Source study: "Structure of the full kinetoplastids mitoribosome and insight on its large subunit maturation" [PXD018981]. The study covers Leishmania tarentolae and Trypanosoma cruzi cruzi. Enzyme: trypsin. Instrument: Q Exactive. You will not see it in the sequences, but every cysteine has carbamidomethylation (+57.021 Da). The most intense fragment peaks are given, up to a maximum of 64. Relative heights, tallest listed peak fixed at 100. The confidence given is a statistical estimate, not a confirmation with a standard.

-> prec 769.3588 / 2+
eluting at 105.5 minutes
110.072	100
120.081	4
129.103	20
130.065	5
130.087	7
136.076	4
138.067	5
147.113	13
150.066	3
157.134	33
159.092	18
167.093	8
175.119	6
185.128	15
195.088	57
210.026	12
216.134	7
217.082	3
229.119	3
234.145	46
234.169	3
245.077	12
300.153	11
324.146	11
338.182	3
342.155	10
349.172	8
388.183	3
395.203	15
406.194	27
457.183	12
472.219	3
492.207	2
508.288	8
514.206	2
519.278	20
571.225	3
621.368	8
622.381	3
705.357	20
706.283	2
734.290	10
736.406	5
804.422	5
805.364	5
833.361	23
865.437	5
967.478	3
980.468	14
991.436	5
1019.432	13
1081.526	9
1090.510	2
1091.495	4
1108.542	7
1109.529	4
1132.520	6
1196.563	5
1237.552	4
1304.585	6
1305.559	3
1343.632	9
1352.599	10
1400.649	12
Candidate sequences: {"HGFDGGYVWLGDSK": "99%"}
Molecular formula: C71H96N18O21; Monoisotopic mass: 1536.6997 Da; Precursor error: +2.1 ppm; Intensity explained: 70%; Cleavages seen: 13 of 13; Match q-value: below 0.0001; Stretches of unproven order: none
Assigned peaks:
mz,ion
110.07,Imm-H
120.08,Imm-F
129.10,y1-H2O
130.09,y1-NH3
136.08,Imm-Y
147.11,y1
159.09,Imm-W
167.09,a2
195.09,b2
216.13,y2-H2O
234.15,y2
324.15,b3-H2O
342.16,b3
349.17,y3
388.18,y4-H2O
406.19,y4
457.18,b4
472.22,internal-WLGD
514.21,b5
519.28,y5
571.23,b6
705.36,y6
734.29,b7
804.42,y7
805.36,a8
833.36,b8
991.44,a9
1019.43,b9
1081.53,y10
1132.52,b10
1196.56,y11
1343.63,y12
1400.65,y13
Apparently also in the isolation window: ALDEQDEDLLGYR [z=2] - y1 175.12, b2 185.13, b3 300.15, y2 338.18, y3 395.20, y4 508.29, y5 621.37, y7 865.44, y8 980.47, y11 1352.60